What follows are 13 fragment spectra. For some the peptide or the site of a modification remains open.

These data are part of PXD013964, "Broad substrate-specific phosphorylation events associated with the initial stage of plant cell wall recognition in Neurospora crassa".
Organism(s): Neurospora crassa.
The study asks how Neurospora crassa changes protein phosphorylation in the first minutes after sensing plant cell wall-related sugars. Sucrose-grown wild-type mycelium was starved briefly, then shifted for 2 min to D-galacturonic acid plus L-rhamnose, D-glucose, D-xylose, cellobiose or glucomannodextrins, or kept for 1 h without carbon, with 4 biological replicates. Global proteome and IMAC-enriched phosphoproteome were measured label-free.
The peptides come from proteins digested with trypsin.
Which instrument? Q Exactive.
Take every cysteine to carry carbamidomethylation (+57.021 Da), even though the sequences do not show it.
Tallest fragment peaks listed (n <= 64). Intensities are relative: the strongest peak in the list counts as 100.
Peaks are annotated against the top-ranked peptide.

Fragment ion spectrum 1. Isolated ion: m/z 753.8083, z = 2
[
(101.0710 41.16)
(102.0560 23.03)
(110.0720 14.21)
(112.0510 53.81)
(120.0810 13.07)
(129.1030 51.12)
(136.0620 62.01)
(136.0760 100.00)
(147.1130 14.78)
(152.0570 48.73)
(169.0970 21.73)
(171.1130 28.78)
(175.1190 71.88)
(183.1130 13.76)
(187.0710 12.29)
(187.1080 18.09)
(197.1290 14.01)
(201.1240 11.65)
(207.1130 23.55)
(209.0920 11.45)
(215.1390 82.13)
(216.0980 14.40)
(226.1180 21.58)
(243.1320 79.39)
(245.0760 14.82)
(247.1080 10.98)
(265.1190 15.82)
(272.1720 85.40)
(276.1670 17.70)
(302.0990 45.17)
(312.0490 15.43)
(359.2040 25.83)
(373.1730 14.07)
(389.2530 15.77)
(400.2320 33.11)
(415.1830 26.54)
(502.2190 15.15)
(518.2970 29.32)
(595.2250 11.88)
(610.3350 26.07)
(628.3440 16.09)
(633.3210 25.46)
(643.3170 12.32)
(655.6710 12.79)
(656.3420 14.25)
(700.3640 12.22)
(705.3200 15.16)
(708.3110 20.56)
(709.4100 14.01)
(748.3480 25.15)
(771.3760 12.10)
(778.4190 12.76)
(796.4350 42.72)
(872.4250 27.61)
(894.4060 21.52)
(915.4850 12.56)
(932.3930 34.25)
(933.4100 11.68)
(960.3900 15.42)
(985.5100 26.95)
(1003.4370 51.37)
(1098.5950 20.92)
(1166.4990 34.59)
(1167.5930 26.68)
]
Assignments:
mz,ion
102.0560,Imm-E
136.0760,Imm-Y
175.1190,y1
215.1390,a2
243.1320,b2
276.1670,y2
389.2530,y3
502.2190,y9-H3PO4++
518.2970,y4
633.3210,y5
748.3480,y6
932.3930,y8-H3PO4
1003.4370,y9-H3PO4
1166.4990,y10-H3PO4
Proposed sequence: IEYAS(ph)DDDELTR - fairly confident
Matched intensity: 34%
Protein: Eukaryotic translation initiation factor 5 (NCU00366, Q7RYU2)
Observed mass: 1505.602 Da

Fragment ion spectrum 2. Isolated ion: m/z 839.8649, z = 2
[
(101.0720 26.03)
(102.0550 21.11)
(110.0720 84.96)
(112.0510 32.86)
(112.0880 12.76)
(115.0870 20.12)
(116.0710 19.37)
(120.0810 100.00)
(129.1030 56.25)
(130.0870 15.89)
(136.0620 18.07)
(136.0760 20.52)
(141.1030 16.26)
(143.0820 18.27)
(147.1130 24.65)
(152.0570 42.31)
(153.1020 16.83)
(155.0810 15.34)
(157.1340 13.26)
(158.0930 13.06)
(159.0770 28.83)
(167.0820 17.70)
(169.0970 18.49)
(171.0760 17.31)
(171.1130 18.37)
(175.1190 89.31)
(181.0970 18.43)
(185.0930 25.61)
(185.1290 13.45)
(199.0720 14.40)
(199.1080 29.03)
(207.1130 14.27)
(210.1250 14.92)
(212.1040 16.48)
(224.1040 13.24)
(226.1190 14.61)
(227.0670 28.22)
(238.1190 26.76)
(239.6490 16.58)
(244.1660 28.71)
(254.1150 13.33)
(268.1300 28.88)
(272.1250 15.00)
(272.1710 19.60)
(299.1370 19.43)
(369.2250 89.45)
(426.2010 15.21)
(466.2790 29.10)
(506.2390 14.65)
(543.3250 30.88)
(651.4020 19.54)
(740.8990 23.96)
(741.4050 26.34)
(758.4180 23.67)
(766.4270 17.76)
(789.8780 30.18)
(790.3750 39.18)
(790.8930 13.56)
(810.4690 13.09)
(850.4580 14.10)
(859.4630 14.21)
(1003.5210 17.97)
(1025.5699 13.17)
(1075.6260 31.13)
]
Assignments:
mz,ion
102.0550,Imm-E
112.0880,Imm-R-NH3
136.0760,Imm-Y
158.0930,y1-NH3
159.0770,b2
175.1190,y1
299.1370,b4-H3PO4
506.2390,y4
Proposed sequence: SAGT(ph)PSAATSYVEAMR - doubtful
Observed mass: 1677.715 Da

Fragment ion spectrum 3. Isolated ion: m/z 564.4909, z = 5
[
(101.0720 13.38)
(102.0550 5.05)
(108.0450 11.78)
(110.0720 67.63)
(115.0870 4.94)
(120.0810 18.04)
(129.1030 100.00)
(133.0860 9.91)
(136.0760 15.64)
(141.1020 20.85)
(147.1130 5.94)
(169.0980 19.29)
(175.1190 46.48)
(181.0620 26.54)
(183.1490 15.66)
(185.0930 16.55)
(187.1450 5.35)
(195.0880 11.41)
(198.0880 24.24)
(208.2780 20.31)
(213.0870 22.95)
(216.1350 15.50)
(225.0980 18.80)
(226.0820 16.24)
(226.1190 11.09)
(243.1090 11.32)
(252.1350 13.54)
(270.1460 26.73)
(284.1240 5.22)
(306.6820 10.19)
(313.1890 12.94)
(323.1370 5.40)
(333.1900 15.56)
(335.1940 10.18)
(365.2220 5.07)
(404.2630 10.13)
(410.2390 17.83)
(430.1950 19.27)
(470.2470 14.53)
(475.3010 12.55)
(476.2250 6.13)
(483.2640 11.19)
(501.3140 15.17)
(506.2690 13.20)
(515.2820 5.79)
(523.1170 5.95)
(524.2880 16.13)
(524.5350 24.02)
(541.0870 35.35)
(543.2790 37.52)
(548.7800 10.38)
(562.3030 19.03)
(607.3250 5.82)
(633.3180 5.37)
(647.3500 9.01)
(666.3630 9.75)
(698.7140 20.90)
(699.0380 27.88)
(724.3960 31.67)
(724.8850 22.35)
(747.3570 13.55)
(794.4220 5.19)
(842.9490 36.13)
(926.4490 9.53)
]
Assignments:
mz,ion
101.0720,a1
102.0550,Imm-E
110.0720,Imm-H
175.1190,y1
225.0980,b2-H2O
226.0820,b2-NH3
243.1090,b2
252.1350,internal PAT-H2O
270.1460,internal PAT
306.6820,y5++
313.1890,internal PSK
323.1370,b3-NH3
335.1940,y6++
404.2630,y3
410.2390,internal PPSK
475.3010,y4
483.2640,y13+++
607.3250,b6-H2O
724.3960,y13++
794.4220,y15-H3PO4++
842.9490,y16-H3PO4++
Proposed sequence: QNPATLPPSKPAS(ph)PPRAEVEGHATKR via the M+2 peak - fairly confident
Matched intensity: 34%
Protein: Transcription elongation factor Eaf N-terminal domain-containing protein (NCU02033, Q7SF38)
Observed mass: 2817.418 Da (M+2 peak)

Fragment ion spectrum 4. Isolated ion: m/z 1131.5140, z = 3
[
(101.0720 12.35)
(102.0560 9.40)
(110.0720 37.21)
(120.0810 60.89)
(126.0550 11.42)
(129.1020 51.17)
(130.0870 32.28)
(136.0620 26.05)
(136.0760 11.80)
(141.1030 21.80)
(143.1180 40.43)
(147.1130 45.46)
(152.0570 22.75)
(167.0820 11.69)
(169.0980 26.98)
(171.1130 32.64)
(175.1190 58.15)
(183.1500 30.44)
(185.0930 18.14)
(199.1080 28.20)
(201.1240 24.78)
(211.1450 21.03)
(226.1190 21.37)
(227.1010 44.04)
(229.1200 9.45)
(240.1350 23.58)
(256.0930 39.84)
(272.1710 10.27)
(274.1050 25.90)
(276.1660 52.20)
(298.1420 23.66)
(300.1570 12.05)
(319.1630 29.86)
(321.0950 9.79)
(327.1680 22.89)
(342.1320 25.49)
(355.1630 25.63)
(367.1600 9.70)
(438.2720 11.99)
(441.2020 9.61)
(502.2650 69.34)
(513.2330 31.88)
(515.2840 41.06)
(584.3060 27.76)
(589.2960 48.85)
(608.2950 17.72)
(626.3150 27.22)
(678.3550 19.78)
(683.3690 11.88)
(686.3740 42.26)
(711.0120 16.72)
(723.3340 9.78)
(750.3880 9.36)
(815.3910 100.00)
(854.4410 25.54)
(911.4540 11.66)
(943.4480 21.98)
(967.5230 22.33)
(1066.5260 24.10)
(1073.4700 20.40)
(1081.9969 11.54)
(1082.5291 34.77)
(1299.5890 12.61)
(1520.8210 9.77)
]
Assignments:
mz,ion
101.0720,Imm-Q
102.0560,Imm-E
110.0720,Imm-H
120.0810,Imm-F
169.0980,b2-H3PO4
175.1190,y1
276.1660,y2
355.1630,internal QPE
502.2650,y4
589.2960,y5
815.3910,y7
943.4480,y8
1299.5890,y12-CH4SO
Proposed sequence: S(ph)VSPIHPLPPSITCSFEVTGM(ox)DQPESPETR via the M+1 peak - tentative or SVS(ph)PIHPLPPSITCSFEVTGM(ox)DQPESPETR via the M+1 peak - doubtful
The fragments leave the site open.
Protein: Ubiquitin carboxyl-terminal hydrolase 19 (NCU00398, U9W3G1)
Observed mass: 3391.520 Da (M+1 peak)

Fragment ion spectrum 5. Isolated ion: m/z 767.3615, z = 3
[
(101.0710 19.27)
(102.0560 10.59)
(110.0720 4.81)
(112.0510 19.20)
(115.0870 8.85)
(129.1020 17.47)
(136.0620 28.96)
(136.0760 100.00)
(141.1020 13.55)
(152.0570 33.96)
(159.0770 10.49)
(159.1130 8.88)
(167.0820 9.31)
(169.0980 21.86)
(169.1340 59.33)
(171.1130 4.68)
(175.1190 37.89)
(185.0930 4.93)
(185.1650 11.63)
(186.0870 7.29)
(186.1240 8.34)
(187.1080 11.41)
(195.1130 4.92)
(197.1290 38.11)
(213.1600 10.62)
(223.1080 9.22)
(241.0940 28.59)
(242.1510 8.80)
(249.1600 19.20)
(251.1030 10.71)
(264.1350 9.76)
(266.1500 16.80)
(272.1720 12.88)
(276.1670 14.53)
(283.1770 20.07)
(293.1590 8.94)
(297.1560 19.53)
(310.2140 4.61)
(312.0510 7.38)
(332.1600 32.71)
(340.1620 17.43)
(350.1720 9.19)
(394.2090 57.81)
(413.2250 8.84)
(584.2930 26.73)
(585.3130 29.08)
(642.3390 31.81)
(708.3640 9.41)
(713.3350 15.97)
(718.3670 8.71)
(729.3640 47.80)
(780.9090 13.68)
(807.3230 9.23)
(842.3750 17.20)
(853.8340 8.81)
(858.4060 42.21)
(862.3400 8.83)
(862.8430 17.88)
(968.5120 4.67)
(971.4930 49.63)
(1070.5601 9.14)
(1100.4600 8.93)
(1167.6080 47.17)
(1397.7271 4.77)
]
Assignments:
mz,ion
101.0710,Imm-Q
102.0560,Imm-E
175.1190,y1
241.0940,b3-H2O
266.1500,internal PPA
293.1590,y5++
297.1560,internal PAQ
310.2140,internal PVL
340.1620,b4-H2O
394.2090,internal PPAQ
585.3130,y5
642.3390,y6
729.3640,y7
780.9090,y15++
858.4060,y8
971.4930,y9
1070.5601,y10
1167.6080,y11
Proposed sequence: NGSVSNT(ph)PPAQPVLESGPQNAR - tentative or NGS(ph)VSNTPPAQPVLESGPQNAR - doubtful or NGSVS(ph)NTPPAQPVLESGPQNAR - doubtful
The fragments leave the site open.
Protein: Integral membrane protein (NCU09374, Q7SCN7)
Observed mass: 2299.063 Da

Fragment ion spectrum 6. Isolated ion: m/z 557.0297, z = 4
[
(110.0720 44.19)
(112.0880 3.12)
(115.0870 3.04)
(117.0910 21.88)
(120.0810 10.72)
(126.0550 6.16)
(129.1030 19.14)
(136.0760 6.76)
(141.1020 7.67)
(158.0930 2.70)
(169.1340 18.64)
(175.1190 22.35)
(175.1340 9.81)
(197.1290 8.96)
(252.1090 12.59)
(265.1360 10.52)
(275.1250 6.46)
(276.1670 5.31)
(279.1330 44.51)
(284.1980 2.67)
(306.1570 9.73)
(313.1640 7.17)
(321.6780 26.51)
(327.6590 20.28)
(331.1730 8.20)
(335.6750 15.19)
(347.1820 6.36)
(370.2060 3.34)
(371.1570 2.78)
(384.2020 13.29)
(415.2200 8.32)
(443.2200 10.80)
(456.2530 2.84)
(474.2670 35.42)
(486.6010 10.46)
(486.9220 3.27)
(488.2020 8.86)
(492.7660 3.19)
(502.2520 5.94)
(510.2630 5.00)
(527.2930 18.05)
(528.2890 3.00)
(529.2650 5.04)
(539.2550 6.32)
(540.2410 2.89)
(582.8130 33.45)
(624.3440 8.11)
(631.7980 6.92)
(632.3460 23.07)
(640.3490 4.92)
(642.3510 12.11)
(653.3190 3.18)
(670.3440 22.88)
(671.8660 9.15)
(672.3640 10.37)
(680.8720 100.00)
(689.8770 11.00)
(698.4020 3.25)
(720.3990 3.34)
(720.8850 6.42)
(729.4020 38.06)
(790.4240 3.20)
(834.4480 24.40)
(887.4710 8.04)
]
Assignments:
mz,ion
110.0720,Imm-H
112.0880,Imm-R-NH3
141.1020,a2
158.0930,y1-NH3
169.1340,internal PV-CO
175.1190,y1
197.1290,internal PV
252.1090,internal HN
275.1250,internal HH
276.1670,y2
279.1330,b5++
306.1570,b3
313.1640,internal SSR-H2O
331.1730,internal SSR
335.6750,b6++
384.2020,b7++
415.2200,a4
443.2200,b4
456.2530,y4-H2O
474.2670,y4
502.2520,internal HHNL
527.2930,internal PVSSR
582.8130,y11-H3PO4++
624.3440,internal PPVSSR
631.7980,y11++
632.3460,y12-H3PO4++
642.3510,a6
653.3190,b6-NH3
670.3440,b6
680.8720,y13-H3PO4++
729.4020,y14-H3PO4++
834.4480,y8-H3PO4
Proposed sequence: PAHHNLPPVSSRPPPS(ph)PTTR - confident
Matched intensity: 69%
Protein: EF hand domain-containing protein (pef-1, V5IQJ2)
Observed mass: 2224.090 Da

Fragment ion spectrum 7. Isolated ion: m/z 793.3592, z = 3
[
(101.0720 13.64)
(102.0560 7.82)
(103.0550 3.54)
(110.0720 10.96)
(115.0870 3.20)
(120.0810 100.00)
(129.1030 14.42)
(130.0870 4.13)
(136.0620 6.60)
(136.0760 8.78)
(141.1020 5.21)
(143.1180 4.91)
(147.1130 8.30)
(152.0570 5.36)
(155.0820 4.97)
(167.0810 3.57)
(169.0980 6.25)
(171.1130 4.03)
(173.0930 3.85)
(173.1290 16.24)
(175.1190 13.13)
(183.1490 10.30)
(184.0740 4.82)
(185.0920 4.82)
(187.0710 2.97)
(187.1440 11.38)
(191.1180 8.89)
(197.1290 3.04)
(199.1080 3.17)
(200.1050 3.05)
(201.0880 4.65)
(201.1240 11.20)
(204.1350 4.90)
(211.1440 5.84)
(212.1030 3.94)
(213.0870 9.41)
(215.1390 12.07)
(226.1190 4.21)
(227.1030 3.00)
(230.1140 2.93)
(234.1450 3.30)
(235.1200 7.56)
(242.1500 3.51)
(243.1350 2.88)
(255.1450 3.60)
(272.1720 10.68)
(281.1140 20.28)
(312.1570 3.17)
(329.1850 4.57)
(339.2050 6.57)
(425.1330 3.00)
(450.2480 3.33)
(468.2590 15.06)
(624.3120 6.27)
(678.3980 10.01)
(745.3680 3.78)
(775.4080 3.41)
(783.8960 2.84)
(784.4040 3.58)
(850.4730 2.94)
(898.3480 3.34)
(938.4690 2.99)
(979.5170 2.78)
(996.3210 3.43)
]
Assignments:
mz,ion
102.0560,Imm-E
110.0720,Imm-H
120.0810,Imm-F
129.1030,y1-H2O
130.0870,y1-NH3
147.1130,y1
191.1180,a2
226.1190,y4-NH3++
234.1450,y2
312.1570,internal PDV
450.2480,y4-H2O
468.2590,y4
678.3980,y6
850.4730,y8
979.5170,y9
Proposed sequence: AFPDVS(ph)SDEGEIAEATPLPHSK via the M+1 peak - tentative or AFPDVSS(ph)DEGEIAEATPLPHSK via the M+1 peak - doubtful or AFPDVSSDEGEIAEAT(ph)PLPHSK via the M+1 peak - doubtful
The fragments leave the site open.
Observed mass: 2377.056 Da (M+1 peak)

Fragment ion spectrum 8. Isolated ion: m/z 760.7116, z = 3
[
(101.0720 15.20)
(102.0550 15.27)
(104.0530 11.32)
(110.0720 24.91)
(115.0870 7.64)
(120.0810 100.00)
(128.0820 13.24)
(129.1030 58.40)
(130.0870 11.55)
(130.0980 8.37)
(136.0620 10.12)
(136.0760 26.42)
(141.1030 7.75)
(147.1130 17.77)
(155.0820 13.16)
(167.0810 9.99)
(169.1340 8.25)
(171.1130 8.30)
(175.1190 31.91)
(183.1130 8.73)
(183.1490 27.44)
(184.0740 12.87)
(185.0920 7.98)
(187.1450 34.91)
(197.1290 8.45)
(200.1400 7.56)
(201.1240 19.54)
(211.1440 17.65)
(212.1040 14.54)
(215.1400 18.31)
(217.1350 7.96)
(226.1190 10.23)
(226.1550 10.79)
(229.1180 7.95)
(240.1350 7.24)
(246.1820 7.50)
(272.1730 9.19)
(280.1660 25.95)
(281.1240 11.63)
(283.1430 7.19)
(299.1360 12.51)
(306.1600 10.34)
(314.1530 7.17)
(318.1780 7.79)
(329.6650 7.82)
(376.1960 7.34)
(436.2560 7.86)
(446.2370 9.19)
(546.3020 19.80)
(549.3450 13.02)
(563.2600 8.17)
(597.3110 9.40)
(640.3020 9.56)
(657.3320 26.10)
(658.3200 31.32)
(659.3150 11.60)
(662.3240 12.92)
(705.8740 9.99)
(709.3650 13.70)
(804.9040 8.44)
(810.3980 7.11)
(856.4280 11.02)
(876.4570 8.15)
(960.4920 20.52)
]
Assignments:
mz,ion
101.0720,Imm-Q
102.0550,Imm-E
104.0530,Imm-M
175.1190,y1
183.1490,a2
211.1440,b2
306.1600,y2
563.2600,y4
662.3240,y5
960.4920,y8
Proposed sequence: LPGGS(ph)PLDSTSKVGQIVQEMR via the M+1 peak - tentative or LPGGSPLDSTS(ph)KVGQIVQEMR via the M+1 peak - doubtful or LPGGSPLDS(ph)TSKVGQIVQEMR via the M+1 peak - doubtful or LPGGSPLDST(ph)SKVGQIVQEMR via the M+1 peak - doubtful
The fragments leave the site open.
Observed mass: 2279.113 Da (M+1 peak)

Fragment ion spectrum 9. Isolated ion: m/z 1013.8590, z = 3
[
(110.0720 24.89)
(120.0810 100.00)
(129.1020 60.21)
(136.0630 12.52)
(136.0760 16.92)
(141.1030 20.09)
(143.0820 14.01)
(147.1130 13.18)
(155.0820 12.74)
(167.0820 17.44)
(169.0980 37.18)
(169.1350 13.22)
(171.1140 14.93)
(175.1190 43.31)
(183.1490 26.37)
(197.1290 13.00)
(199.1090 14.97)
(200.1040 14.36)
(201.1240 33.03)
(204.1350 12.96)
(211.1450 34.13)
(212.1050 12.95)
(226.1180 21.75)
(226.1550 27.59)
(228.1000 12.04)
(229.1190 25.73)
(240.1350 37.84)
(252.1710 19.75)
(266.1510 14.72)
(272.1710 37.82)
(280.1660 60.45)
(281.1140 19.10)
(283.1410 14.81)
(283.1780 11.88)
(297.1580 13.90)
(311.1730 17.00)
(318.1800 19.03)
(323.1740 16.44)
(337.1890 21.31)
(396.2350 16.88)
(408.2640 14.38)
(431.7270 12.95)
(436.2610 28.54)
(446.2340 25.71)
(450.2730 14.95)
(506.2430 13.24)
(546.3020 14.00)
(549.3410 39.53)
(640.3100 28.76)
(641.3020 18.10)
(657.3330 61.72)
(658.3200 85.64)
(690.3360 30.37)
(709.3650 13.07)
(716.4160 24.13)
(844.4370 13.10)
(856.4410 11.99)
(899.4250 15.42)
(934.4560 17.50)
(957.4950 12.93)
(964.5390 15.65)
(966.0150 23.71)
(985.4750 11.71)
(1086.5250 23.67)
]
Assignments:
mz,ion
129.1020,a2
147.1130,y1
204.1350,y2
226.1180,b3-H2O
311.1730,internal VPN
318.1800,y3
323.1740,b4-H2O
436.2610,b5-H2O
446.2340,y5
549.3410,b6-H2O
640.3100,y7-NH3
657.3330,y7
716.4160,b14++
Proposed sequence: VGSPIIPKPVADKEVSGDVNLS(ph)VPNGANGK via the M+1 peak - doubtful or VGS(ph)PIIPKPVADKEVSGDVNLSVPNGANGK via the M+1 peak - doubtful or VGSPIIPKPVADKEVS(ph)GDVNLSVPNGANGK via the M+1 peak - doubtful
The fragments leave the site open.
Observed mass: 3038.555 Da (M+1 peak)

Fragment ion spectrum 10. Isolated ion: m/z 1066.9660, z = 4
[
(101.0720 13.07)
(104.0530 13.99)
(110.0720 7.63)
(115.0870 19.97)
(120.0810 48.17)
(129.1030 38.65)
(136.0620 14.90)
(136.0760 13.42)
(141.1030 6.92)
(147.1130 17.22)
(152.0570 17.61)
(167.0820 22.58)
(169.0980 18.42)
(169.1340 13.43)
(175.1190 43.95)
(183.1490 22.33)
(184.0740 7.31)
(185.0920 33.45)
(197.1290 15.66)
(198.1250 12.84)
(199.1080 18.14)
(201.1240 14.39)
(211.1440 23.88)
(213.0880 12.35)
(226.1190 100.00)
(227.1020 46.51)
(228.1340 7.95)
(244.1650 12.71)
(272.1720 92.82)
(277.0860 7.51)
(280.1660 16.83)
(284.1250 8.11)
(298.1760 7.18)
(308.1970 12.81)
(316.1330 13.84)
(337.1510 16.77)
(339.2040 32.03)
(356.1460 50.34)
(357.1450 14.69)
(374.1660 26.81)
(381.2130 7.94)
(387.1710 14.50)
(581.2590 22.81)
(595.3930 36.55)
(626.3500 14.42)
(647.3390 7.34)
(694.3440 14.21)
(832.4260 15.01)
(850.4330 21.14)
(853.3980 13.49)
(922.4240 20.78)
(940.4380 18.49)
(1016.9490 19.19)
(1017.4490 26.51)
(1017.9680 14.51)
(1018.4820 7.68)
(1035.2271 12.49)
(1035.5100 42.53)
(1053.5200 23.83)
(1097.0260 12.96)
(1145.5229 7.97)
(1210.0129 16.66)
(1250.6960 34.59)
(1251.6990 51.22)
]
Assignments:
mz,ion
101.0720,Imm-Q
104.0530,Imm-M
110.0720,Imm-H
136.0760,Imm-Y
175.1190,y1
272.1720,y2
280.1660,internal SIP-H2O
298.1760,internal SIP
316.1330,internal PSM
339.2040,internal PQL
356.1460,internal PEE
387.1710,internal PSMA
581.2590,internal PEEPQ
694.3440,internal PEEPQL
853.3980,b8
922.4240,b9-H2O
940.4380,b9
1016.9490,y18-H3PO4++
1017.4490,y18-H3PO4++ isotope
1035.5100,b10-H2O
1053.5200,b10
1210.0129,y22-H3PO4++
Proposed sequence: IMAQHSANSIPEEPQLPSMAPSLTYSESSEHSES(ph)EEPR via the M+2 peak - doubtful or IMAQHSANSIPEEPQLPSMAPSLTYSESSEHS(ph)ESEEPR via the M+2 peak - doubtful or IMAQHSANSIPEEPQLPSMAPS(ph)LTYSESSEHSESEEPR via the M+2 peak - doubtful or IMAQHSANSIPEEPQLPSMAPSLTYS(ph)ESSEHSESEEPR via the M+2 peak - doubtful
The fragments leave the site open.
Observed mass: 4263.835 Da (M+2 peak)

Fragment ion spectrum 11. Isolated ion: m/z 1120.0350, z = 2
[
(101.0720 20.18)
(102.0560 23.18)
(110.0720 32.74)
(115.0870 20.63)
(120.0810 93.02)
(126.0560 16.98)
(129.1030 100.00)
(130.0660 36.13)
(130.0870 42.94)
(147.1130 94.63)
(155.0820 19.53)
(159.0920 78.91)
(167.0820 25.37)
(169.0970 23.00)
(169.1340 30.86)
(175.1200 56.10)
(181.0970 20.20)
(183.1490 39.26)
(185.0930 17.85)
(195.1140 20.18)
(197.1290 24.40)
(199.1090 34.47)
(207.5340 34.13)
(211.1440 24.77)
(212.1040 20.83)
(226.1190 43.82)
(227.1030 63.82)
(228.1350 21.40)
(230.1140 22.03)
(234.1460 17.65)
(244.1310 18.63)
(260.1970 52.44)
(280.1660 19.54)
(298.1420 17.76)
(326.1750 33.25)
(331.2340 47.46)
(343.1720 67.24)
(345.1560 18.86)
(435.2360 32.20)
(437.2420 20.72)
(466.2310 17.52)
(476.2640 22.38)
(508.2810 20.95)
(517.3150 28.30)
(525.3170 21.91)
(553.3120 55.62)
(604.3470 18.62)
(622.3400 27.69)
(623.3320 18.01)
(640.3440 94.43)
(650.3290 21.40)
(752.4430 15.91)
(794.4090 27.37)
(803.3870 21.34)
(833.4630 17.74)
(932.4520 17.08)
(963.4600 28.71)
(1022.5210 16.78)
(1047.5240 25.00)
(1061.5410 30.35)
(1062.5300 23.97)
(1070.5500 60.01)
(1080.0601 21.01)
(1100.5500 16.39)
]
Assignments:
mz,ion
102.0560,Imm-E
120.0810,Imm-F
129.1030,y1-H2O
130.0870,y1-NH3
147.1130,y1
159.0920,Imm-W
260.1970,y2
331.2340,y3
343.1720,b3
345.1560,internal SWA
517.3150,y4
525.3170,a5
553.3120,b5
604.3470,y5
622.3400,b6-H2O
640.3440,b6
794.4090,b8
1022.5210,y9
1047.5240,b11-H3PO4
1070.5500,precursor-H3PO4++
Proposed sequence: RGEPISPGPSS(ph)APSSFSWAIK via the M+1 peak - leaning or RGEPISPGPS(ph)SAPSSFSWAIK via the M+1 peak - doubtful
The fragments leave the site open.
Protein: protein-tyrosine-phosphatase (NCU06252, Q7SB61)
Observed mass: 2238.055 Da (M+1 peak)

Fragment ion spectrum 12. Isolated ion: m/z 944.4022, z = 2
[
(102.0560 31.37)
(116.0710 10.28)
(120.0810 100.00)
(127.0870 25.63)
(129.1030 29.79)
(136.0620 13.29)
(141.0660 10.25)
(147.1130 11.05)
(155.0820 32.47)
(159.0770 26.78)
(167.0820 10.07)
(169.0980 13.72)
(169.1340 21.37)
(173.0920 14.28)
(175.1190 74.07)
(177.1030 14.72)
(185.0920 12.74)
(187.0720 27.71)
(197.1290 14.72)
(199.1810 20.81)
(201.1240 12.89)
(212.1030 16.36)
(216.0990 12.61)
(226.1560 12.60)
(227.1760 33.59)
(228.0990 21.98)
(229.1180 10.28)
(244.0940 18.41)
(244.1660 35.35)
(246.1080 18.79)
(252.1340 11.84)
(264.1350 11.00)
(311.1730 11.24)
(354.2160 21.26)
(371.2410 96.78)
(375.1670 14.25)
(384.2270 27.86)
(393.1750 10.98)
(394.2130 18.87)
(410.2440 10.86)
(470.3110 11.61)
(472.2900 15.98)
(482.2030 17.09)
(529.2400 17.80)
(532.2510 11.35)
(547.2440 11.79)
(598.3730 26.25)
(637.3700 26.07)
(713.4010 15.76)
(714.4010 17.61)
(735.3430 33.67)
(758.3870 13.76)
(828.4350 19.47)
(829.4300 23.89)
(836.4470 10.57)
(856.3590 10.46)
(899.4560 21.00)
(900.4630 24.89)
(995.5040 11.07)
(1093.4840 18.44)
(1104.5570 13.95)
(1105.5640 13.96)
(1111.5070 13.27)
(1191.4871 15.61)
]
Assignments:
mz,ion
120.0810,Imm-F
129.1030,y1-H2O
141.0660,b2-H2O
147.1130,y1
159.0770,b2
226.1560,y2-H2O
228.0990,b3-H2O
244.1660,y2
246.1080,b3
311.1730,internal PGVG
375.1670,b4-H2O
384.2270,y4-H3PO4
393.1750,b4
482.2030,y4
547.2440,b6-H2O
637.3700,y7-H3PO4
735.3430,y7
856.3590,y16-NH3++
Proposed sequence: TGSFTALGYSS(ph)PGVGT(ph)PK via the M+1 peak - tentative or TGSFTALGYS(ph)SPGVGT(ph)PK via the M+1 peak - doubtful or TGSFT(ph)ALGYSSPGVGT(ph)PK via the M+1 peak - doubtful or TGSFTALGY(ph)SSPGVGT(ph)PK via the M+1 peak - doubtful
The fragments leave the site open.
Protein: Cell division control protein (NCU02776, Q7SE18)
Observed mass: 1886.790 Da (M+1 peak)

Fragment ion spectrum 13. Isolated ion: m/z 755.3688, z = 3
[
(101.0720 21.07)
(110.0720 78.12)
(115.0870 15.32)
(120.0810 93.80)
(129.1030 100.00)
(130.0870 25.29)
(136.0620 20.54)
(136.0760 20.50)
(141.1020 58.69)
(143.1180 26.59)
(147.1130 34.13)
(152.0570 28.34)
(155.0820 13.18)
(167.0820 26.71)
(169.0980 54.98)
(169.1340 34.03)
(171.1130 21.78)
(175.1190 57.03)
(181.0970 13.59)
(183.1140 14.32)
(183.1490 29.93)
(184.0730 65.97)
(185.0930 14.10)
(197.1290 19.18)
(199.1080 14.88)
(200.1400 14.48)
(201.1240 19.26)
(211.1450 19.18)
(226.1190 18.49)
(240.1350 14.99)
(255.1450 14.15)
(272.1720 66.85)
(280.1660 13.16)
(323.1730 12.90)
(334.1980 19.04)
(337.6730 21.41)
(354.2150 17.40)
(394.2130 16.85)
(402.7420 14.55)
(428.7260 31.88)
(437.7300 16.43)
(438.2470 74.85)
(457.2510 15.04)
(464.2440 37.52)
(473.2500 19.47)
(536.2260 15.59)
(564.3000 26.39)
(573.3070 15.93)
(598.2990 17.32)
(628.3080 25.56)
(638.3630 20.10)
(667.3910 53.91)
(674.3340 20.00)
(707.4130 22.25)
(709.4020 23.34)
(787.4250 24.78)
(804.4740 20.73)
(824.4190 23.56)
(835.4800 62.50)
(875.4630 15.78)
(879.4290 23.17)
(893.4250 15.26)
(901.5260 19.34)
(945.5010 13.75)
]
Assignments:
mz,ion
101.0720,Imm-Q
110.0720,Imm-H
175.1190,y1
255.1450,y2-NH3
272.1720,y2
354.2150,y6++
402.7420,y7++
804.4740,y7
901.5260,y8
Proposed sequence: S(ph)SHM(ox)SSHILPSTPPPPQLPR via the M+2 peak - doubtful
Observed mass: 2263.085 Da (M+2 peak)